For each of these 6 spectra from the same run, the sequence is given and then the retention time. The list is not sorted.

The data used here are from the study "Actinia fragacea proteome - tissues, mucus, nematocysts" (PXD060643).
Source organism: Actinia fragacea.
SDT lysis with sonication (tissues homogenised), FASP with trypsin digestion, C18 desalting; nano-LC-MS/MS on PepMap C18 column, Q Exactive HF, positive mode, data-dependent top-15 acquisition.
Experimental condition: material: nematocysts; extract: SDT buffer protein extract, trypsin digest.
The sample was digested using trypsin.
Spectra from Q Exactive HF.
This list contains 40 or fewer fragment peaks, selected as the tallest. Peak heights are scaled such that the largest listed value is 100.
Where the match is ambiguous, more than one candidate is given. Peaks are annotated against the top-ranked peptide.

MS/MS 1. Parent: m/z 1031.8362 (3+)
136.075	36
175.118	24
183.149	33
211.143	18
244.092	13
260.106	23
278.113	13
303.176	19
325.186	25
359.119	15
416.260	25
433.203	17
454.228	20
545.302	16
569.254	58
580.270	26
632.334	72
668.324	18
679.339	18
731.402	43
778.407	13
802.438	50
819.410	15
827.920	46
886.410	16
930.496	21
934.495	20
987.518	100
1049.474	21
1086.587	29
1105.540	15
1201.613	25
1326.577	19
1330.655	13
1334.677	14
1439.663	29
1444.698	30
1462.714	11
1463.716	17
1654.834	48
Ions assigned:
136.075,imm Y
175.118,y1
183.149,IP-CO internal
211.143,IP internal
244.092,NE internal
278.113,YN internal
303.176,y2
325.186,NIP internal
359.119,NED internal
416.260,y3
454.228,PINE internal
545.302,y4
569.254,PINED internal
632.334,y5
668.324,PINEDV internal
731.402,y6
802.438,y7
819.410,y15-NH3^2
827.920,y15^2
886.410,b8
930.496,y8
987.518,y9
1049.474,b9
1086.587,y10
1201.613,y11
1326.577,b11
1330.655,y12
1439.663,b12
1444.698,y13
1654.834,y15
Candidate: LLSQEEGEYYNIPINEDVGQAVSELQR (almost certain)
tR = 74.8 min

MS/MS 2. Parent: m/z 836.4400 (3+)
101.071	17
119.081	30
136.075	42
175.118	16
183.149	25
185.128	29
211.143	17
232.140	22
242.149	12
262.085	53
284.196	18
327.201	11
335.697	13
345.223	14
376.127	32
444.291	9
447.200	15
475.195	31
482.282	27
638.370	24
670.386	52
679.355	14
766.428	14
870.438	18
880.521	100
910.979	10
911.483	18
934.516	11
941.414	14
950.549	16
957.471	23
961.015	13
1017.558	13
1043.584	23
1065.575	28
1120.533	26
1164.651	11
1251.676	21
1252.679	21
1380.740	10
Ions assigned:
101.071,imm Q
175.118,y1
232.140,y2
262.085,b2
284.196,LVA internal
327.201,NVL internal
345.223,y3
376.127,b3
447.200,a4
475.195,b4
482.282,y4
638.370,y6
766.428,y7
910.979,y17^2
911.483,y17^2 M+1
950.549,y9
1065.575,y10
1164.651,y11
1251.676,y12
1252.679,y12 M+1
Candidate: TC(+57.02)NVLVALEQQSVDIAQGVHLGR (almost certain)
tR = 75.3 min

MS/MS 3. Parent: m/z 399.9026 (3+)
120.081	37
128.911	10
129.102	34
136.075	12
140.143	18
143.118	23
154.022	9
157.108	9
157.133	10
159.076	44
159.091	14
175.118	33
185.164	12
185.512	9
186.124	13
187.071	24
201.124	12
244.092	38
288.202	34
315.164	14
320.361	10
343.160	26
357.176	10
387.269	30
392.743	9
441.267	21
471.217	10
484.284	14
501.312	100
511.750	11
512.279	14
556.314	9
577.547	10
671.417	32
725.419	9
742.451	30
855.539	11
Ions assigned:
157.108,y1-H2O
159.076,a2
175.118,y1
187.071,b2
244.092,b3
288.202,y2
315.164,a4
343.160,b4
387.269,y3
484.284,y4-NH3
501.312,y4
671.417,y6
742.451,y7
855.539,y8
Candidate: DAGVIAGINVLR (almost certain)
tR = 62.2 min

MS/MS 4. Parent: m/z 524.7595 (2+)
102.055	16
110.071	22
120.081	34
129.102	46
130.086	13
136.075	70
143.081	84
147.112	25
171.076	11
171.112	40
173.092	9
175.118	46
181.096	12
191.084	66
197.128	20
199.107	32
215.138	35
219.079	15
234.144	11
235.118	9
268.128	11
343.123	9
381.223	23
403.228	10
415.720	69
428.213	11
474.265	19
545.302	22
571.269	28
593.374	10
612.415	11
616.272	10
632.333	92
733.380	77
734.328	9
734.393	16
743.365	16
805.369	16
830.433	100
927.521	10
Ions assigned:
143.081,AA internal
171.112,PT-CO internal
175.118,y1
181.096,PT-H2O internal
191.084,a2
199.107,PT internal
219.079,b2
403.228,y3
415.720,y8^2
428.213,PTSAA internal
474.265,y4
545.302,y5
632.333,y6
733.380,y7
830.433,y8
Candidate: SMPTSAAIDR (almost certain)
tR = 24.1 min

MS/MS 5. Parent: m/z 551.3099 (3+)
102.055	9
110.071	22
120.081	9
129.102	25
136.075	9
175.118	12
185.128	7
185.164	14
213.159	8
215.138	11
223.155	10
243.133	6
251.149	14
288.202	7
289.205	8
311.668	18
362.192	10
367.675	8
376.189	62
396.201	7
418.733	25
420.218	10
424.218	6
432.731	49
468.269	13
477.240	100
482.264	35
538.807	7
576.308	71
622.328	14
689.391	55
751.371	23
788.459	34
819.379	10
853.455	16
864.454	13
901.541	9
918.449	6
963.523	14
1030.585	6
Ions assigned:
102.055,imm E
110.071,imm H
175.118,y1
185.164,IV-CO internal
213.159,IV internal
215.138,EI-CO internal
223.155,IH-CO internal
243.133,EI internal
251.149,IH internal
311.668,b5^2
367.675,b6-NH3^2
376.189,b6^2
420.218,y4
424.218,b7-NH3^2
432.731,b7^2
477.240,y5
482.264,b8^2
538.807,b9^2
576.308,y6
622.328,b5
689.391,y7
751.371,b6
788.459,y8
864.454,b7
901.541,y9
963.523,b8
1030.585,y10
Candidate: KNEIHEIVLVGGSTR (almost certain)
tR = 31.3 min

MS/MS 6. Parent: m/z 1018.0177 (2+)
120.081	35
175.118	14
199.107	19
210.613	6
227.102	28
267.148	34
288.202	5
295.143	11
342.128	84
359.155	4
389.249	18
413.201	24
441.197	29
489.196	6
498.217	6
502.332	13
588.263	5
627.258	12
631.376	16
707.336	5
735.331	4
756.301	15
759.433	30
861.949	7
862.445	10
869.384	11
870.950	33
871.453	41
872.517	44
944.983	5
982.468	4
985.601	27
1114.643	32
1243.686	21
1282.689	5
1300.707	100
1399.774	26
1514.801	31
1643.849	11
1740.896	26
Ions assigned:
120.081,imm F
175.118,y1
199.107,PE-CO internal
227.102,PE internal
267.148,a2
288.202,y2
295.143,b2
342.128,PED internal
389.249,y3
441.197,PEDV internal
489.196,FPED internal
498.217,PEDVG internal
502.332,y4
627.258,PEDVGE internal
631.376,y5
707.336,a6
735.331,b6
759.433,y6
861.949,y15-H2O^2
862.445,y15-NH3^2
870.950,y15^2
871.453,y15^2 M+1
872.517,y7
985.601,y8
1114.643,y9
1243.686,y10
1282.689,y11-H2O
1300.707,y11
1399.774,y12
1514.801,y13
1643.849,y14
1740.896,y15
Candidate: FFPEDVGEEIIQEITLR (highly likely)
tR = 77.7 min